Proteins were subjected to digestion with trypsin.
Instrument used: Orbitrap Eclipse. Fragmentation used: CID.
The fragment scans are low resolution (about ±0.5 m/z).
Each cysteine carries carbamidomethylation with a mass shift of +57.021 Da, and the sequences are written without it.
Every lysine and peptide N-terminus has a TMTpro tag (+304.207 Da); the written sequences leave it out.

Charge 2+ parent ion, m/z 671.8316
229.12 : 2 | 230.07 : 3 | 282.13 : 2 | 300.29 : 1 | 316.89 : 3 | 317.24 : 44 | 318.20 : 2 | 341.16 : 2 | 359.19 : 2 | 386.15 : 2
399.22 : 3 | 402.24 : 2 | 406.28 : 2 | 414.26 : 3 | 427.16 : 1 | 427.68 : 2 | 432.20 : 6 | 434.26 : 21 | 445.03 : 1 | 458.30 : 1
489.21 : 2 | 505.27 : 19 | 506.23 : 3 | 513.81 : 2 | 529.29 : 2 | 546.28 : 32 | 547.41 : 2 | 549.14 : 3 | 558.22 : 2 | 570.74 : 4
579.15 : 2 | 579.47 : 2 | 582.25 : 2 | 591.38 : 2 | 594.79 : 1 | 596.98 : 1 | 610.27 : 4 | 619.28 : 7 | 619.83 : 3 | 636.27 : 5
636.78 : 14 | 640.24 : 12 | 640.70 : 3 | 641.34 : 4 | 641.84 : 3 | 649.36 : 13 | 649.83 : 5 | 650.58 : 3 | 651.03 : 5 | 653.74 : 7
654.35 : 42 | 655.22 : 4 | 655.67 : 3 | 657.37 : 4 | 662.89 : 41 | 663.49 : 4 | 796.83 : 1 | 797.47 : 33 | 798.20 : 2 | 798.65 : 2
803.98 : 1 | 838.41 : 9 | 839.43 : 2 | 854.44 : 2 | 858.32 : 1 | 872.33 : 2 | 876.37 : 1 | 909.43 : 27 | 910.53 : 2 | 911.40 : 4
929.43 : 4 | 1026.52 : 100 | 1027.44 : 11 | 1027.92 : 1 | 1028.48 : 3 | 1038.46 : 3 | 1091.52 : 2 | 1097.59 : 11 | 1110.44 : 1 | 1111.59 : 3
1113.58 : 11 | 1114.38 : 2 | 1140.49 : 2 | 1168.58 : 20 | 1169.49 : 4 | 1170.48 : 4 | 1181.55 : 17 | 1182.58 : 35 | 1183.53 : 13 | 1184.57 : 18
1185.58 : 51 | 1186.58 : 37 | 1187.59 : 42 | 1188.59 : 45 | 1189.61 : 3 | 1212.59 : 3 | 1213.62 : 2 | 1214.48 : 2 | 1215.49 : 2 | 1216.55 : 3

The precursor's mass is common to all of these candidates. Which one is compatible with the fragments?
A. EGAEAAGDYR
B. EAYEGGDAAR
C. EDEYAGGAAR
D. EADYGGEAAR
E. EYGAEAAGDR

B fits best. The counts of b and y ions that match are 4 for A, 14 for B, 7 for C, 9 for D and 7 for E.

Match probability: 99%
Marked peaks: 229.12 [y2-NH3] | 317.24 [y3] | 414.26 [y4-H2O] | 432.20 [y4] | 434.26 [b1] | 505.27 [b2] | 506.23 [b2 isotope] | 546.28 [y6] | 547.41 [y6 isotope] | 657.37 [y7-H2O] | 662.89 [p-H2O^2+] | 797.47 [b4] | 838.41 [y8] | 839.43 [y8 isotope] | 854.44 [b5] | 909.43 [y9] | 910.53 [y9 isotope] | 911.40 [b6] | 1026.52 [b7] | 1027.44 [b7 isotope] | 1097.59 [b8] | 1168.58 [b9] | 1169.49 [b9 isotope]